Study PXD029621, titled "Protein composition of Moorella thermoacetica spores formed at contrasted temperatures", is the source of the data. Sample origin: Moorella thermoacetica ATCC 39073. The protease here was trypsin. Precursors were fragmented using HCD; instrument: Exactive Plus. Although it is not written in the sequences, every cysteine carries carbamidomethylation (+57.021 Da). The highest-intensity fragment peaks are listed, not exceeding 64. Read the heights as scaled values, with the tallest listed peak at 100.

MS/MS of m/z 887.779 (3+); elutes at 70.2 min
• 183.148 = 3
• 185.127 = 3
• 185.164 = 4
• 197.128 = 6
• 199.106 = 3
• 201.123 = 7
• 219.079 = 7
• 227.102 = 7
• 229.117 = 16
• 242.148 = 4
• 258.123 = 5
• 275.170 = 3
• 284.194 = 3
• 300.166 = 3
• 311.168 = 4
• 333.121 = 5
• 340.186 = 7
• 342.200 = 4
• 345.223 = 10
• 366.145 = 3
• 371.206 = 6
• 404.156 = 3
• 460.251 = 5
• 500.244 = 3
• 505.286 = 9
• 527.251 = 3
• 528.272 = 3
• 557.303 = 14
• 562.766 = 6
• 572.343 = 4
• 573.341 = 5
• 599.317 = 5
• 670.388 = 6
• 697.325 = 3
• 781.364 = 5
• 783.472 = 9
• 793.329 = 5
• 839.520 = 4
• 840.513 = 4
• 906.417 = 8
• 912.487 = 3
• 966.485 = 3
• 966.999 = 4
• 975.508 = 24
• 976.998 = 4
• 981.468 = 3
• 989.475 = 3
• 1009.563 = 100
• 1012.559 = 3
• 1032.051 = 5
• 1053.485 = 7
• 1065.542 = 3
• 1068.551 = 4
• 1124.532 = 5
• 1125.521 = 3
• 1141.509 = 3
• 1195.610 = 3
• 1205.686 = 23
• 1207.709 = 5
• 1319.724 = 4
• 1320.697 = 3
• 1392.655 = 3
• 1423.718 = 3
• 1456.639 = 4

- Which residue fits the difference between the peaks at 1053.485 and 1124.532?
  The gap comes to 71.047. The residue that fits is alanine (A), residue mass 71.037.

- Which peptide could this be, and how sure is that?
  SM[Oxidation]DKDSILFAM[Oxidation]ANPVPEILPDVAR
Certainty: 99%

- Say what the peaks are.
  197.128,internal-PV
199.106,internal-PE-CO
201.123,internal-SI
219.079,internal-AM[Oxidation]
227.102,internal-PE
311.168,internal-NPV
333.121,internal-M[Oxidation]AN
340.186,internal-PEI
345.223,y3
366.145,internal-FAM[Oxidation]
404.156,internal-AM[Oxidation]AN
460.251,y4
505.286,y9²⁺
527.251,b9²⁺
557.303,y5
562.766,b10²⁺
670.388,y6
783.472,y7
793.329,b7
906.417,b8
1009.563,y9
1053.485,b9
1124.532,b10
1205.686,y11
1319.724,y12
1456.639,b13

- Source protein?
  Malate dehydrogenase (Oxaloacetate decarboxylating) (Moth_0401, Q2RLF4), residues 273 to 296.

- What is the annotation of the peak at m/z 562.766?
  At m/z 562.766 the ion is b10²⁺, which denotes the first 10 residues (SMDKDSILFA), charge 2+.